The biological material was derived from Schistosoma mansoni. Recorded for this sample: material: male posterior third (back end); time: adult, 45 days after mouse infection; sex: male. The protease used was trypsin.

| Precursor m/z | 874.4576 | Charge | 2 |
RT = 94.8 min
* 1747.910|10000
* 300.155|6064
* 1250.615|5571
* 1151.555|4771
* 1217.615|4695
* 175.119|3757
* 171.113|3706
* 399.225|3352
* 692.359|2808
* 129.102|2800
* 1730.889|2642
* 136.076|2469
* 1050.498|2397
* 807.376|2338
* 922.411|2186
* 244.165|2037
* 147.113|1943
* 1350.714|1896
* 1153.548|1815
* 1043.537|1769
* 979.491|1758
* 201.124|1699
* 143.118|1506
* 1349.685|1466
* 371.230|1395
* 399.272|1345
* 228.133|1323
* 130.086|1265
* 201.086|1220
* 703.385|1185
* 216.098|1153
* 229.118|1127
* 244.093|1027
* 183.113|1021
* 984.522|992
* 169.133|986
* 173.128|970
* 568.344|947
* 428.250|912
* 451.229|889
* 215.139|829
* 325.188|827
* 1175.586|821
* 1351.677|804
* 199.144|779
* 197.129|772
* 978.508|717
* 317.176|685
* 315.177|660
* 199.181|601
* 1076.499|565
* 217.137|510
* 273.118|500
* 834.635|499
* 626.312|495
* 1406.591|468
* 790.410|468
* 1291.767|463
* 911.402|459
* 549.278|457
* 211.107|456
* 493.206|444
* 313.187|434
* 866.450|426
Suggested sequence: VAEVVVTKDDC[Carbamidomethyl]LLMR
Match probability: 99%
Chemical formula: C74H130N20O24S2 | Monoisotopic mass: 1746.9008 Da | Explained intensity: 48% | Backbone bonds with an ion: 10 of 14 | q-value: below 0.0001 | Order not shown by the fragments: V1-A2, C11-M14
Annotation:
143.118,a2
171.113,b2
175.119,y1
300.155,b3
371.230,a4
399.225,b4
692.359,y5
807.376,y6
922.411,y7
1050.498,y8
1151.555,y9
1250.615,y10
1349.685,y11
1747.910,parent